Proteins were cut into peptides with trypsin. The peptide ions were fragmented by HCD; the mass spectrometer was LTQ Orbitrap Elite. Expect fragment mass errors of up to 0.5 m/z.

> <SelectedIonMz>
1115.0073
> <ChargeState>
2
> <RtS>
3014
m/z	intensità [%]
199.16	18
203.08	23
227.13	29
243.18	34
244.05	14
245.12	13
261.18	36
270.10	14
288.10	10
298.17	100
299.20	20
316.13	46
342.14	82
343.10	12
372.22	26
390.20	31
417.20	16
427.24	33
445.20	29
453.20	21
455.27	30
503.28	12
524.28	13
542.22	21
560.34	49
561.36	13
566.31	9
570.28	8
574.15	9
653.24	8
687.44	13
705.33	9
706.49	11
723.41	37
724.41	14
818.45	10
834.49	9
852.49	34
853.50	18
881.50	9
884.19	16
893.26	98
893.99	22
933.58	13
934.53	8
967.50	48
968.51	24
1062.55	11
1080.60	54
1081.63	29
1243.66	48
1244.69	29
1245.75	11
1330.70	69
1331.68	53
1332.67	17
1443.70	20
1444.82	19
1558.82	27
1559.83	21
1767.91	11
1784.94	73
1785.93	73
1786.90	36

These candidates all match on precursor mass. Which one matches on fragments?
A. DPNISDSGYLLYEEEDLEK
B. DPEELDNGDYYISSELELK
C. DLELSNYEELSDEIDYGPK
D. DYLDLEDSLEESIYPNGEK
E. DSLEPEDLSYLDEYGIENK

Option E: DSLEPEDLSYLDEYGIENK.

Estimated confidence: 0.99
Matched peaks: 261.18: y2, 390.20: y3, 503.28: y4, 560.34: y5, 723.41: y6, 852.49: y7, 967.50: y8, 1080.60: y9, 1243.66: y10, 1330.70: y11, 1443.70: y12, 1558.82: y13, 1784.94: y15, 893.26: y15(2+), 203.08: b2, 316.13: b3, 445.20: b4, 542.22: b5, 243.18: y2-18, 372.22: y3-18, 705.33: y6-18, 706.49: y6-17, 834.49: y7-18, 1062.55: y9-18, 1767.91: y15-17, 884.19: y15-18(2+), 298.17: b3-18, 427.24: b4-18, 524.28: b5-18, 653.24: b6-18, 881.50: b8-18, 288.10: a3, 417.20: a4, 561.36: y5 13C, 724.41: y6 13C, 853.50: y7 13C, 1081.63: y9 13C, 1244.69: y10 13C, 1331.68: y11 13C, 1444.82: y12 13C, 1559.83: y13 13C, 1785.93: y15 13C